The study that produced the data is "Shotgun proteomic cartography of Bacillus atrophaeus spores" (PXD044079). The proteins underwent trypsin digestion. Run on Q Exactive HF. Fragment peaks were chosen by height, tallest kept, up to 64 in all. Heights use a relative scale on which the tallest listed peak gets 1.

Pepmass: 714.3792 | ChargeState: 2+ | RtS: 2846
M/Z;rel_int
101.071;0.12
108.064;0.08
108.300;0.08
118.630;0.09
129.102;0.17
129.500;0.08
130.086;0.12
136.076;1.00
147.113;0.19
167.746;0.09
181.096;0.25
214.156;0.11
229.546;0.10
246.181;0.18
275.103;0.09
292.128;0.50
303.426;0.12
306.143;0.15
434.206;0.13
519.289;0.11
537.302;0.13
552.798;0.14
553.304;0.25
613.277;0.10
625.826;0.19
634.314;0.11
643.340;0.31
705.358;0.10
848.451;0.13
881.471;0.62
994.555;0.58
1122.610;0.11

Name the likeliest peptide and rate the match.
  AAYQLSEKYQVK, 99%

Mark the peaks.
imm. Q = 101.071 | y1-H2O = 129.102 | y1-NH3 = 130.086 | imm. Y = 136.076 | y1 = 147.113 | y2 = 246.181 | internal-YQ = 292.128 | b3 = 306.143 | b4 = 434.206 | y4-H2O = 519.289 | y4 = 537.302 | y9-H2O^2 = 552.798 | y9-NH3^2 = 553.304 | b6 = 634.314 | y10^2 = 643.340 | y7 = 881.471 | y8 = 994.555 | y9 = 1122.610